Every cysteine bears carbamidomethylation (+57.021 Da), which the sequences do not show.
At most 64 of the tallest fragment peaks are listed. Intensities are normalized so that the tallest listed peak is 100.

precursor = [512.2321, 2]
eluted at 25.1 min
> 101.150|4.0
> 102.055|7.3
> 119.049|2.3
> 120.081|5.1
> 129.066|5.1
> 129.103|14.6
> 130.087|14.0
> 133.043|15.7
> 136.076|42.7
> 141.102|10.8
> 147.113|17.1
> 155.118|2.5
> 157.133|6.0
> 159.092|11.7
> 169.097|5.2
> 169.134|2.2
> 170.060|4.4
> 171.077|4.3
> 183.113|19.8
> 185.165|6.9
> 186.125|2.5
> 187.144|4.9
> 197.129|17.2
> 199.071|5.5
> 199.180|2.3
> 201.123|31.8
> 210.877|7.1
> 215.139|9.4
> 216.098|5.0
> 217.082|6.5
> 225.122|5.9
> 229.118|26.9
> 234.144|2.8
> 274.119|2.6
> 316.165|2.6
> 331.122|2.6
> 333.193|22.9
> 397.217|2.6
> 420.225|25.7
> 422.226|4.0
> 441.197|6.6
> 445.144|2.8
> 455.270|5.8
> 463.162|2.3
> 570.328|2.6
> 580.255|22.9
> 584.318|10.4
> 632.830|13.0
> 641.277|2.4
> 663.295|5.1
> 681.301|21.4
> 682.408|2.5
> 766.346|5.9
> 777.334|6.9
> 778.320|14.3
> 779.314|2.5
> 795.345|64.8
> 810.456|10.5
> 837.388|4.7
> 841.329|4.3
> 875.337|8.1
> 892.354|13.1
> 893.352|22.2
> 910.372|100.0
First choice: IDNTCSWK (0.99)
Mods: only the fixed ones
Formula: C43H66N12O15S
Measured neutral mass: 1022.450 Da
Ions assigned:
mz,ion
147.113,y1
333.193,y2
420.225,y3
580.255,y4
681.301,y5
795.345,y6
910.372,y7
229.118,b2
129.103,y1-H2O
130.087,y1-NH3
316.165,y2-NH3
663.295,y5-H2O
777.334,y6-H2O
778.320,y6-NH3
892.354,y7-H2O
893.352,y7-NH3
201.123,a2
216.098,int. NT
274.119,int. SW
331.122,int. DNT
463.162,int. NTCS
133.043,imm. C(cam)
159.092,imm. W

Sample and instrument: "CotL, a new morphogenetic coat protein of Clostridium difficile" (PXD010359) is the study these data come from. Source species: Clostridioides difficile 630. Sample conditions: strain: 630; material: spores; extract: total spore proteins, urea 8 M. Protein cleavage by trypsin. Spectra were acquired by HCD fragmentation; the instrument was Q Exactive HF.